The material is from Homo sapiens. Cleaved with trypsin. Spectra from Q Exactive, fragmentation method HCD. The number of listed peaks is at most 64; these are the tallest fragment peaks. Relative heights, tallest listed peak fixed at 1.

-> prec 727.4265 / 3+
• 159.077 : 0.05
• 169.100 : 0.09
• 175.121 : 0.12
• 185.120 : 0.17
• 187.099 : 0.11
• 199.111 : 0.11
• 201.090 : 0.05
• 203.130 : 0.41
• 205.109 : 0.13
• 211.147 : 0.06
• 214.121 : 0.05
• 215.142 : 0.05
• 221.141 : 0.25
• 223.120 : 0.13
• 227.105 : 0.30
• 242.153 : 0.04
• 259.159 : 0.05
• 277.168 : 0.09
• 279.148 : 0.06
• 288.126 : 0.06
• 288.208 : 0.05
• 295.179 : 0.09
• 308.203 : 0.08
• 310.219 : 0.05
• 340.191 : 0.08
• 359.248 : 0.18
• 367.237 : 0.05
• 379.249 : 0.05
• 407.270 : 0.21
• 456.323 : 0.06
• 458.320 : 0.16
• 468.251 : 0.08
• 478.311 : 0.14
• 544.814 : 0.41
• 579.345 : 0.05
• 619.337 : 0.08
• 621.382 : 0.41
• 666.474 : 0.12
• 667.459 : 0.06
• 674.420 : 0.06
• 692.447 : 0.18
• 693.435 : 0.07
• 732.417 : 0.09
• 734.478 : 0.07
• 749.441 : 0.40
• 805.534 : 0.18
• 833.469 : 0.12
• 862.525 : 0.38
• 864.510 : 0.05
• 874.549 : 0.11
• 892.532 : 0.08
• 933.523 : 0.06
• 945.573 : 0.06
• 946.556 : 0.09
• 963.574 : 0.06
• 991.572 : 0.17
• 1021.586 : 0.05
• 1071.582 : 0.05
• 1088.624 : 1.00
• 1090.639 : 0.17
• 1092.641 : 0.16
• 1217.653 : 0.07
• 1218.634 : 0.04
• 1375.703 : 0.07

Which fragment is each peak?
159.077 int SA; 169.100 b2; 175.121 y1; 199.111 int EP-CO; 201.090 int AE; 211.147 int PL; 215.142 int TL; 221.141 y4-NH3^2; 227.105 int EP; 242.153 int LQ; 288.208 y2; 308.203 int PPL; 310.219 int PLV; 340.191 int PEL; 359.248 y3; 407.270 int PPLV; 458.320 y4; 468.251 int PELQ; 478.311 b5; 544.814 y9^2; 579.345 b6; 621.382 y5; 674.420 b7-H2O; 692.447 b7; 732.417 y6-NH3; 749.441 y6; 805.534 b8; 862.525 y7; 874.549 b9-H2O; 945.573 b10-H2O; 991.572 y8; 1071.582 y9-NH3; 1088.624 y9; 1090.639 p^2; 1092.641 b11; 1217.653 y10

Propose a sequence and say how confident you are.
APPLVTLLSAEPELQYVALR (99%)

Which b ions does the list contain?
b2, b5, b6, b7, b8 and b11.

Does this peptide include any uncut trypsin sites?
Missed cleavages: none.

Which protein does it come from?
AP-1 complex subunit beta-1 (AP1B1, Q10567), residues 285 to 304.